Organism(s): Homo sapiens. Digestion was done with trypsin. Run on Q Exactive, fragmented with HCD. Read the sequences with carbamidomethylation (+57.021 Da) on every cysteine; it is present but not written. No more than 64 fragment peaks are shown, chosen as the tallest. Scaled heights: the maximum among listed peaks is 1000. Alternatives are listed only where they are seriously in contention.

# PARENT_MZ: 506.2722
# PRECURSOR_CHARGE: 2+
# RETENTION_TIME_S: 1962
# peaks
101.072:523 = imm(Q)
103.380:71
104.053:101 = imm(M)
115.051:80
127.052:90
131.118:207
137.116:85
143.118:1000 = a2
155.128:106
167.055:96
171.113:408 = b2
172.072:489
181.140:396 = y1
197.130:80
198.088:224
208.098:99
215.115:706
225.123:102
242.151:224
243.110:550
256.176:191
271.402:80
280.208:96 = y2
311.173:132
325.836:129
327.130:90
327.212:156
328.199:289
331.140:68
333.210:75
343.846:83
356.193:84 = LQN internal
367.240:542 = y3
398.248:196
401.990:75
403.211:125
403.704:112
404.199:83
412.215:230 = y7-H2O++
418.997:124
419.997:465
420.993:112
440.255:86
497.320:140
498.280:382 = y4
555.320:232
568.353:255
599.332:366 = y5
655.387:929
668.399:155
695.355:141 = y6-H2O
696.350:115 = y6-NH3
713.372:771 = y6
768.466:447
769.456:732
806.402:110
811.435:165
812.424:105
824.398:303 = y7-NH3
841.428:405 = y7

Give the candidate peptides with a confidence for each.
GLQNTMSVR(+6.02) (confidence 99%)